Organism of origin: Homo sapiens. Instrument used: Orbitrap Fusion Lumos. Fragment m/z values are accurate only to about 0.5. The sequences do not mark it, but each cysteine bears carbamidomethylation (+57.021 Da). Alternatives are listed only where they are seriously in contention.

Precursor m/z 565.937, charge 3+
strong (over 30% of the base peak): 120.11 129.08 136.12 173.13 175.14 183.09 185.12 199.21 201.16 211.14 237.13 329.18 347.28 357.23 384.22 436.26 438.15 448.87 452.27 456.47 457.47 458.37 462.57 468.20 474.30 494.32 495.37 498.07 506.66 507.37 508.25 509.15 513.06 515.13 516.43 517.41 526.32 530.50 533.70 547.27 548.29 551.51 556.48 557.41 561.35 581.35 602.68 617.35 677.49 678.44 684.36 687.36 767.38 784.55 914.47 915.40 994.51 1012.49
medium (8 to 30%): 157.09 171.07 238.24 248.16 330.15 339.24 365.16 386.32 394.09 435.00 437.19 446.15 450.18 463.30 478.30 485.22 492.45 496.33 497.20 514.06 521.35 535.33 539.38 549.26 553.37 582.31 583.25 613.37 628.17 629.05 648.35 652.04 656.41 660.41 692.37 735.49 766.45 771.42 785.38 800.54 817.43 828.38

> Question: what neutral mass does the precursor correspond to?
Using (m/z − 1.00728) × 3, the mass is 1694.789 Da.

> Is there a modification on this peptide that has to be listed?
Yes, it carries phosphorylation on S14.

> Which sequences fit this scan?
1. VTSSVPLPSGSTSS[+79.9663]PGR | 95%

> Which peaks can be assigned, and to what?
175.14 = y1, 329.18 = y3, 771.42 = y7, 386.32 = y7^2+, 828.38 = y8, 915.40 = y9, 458.37 = y9^2+, 201.16 = b2, 474.30 = b5, 435.00 = b9^2+, 463.30 = b10^2+, 557.41 = b12^2+, 157.09 = y1-H2O, 485.22 = y5-H3PO4, 817.43 = y9-H3PO4, 553.37 = b6-H2O, 173.13 = a2, 506.66 = y10^2+ or b11^2+, 1012.49 = y10 or b11, 533.70 = prec-H3PO4^3+

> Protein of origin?
Sorting nexin-17 (SNX17, Q15036), residues 323 to 339.

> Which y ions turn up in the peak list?
y1, y3, y7, y8 and y9.

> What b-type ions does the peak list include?
b2, b5, b9, b10 and b12.

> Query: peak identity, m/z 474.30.
The signal at m/z 474.30 is annotated b5: the first 5 residues (VTSSV), charge 1+.